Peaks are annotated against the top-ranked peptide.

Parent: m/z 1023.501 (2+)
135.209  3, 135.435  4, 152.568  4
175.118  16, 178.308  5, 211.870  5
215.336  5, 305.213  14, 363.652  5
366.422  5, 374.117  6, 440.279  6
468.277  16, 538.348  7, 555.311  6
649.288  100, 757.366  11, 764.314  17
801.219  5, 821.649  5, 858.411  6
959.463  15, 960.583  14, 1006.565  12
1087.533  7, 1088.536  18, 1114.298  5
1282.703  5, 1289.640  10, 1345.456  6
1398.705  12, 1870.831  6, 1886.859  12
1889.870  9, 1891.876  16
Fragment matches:
y1 +R 175.12
y6 649.29
y7 +N[Deamidated] 764.31
y10 +PLL 1087.53
y12 +TT 1289.64
b1 +[TMTpro]-Y 468.28
b2 +S 555.31
b4 +SD 757.37
b5 +T 858.41
b6 +T 959.46
a1 440.28
tag ion 305.21
Peptide call: [TMTpro]-YSSDTTPLLN[Deamidated]GSSQDR - 99%
Mods: a TMTpro tag on the N-terminus and deamidation on N10; Matched intensity: 56%; Cleavages seen: 8 of 15; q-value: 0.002; Organism: Mus musculus

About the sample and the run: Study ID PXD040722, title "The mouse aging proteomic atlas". This one is from Mus musculus. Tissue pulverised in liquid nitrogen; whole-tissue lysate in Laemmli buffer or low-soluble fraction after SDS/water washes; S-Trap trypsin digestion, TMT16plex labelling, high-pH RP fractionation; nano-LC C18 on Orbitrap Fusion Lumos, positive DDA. Sample conditions: strain: C57BL/6J; genotype: wild type; mixed in run: ages 6, 15, 24 and 30 months. The digesting enzyme was trypsin. Instrument of acquisition: Orbitrap Fusion Lumos.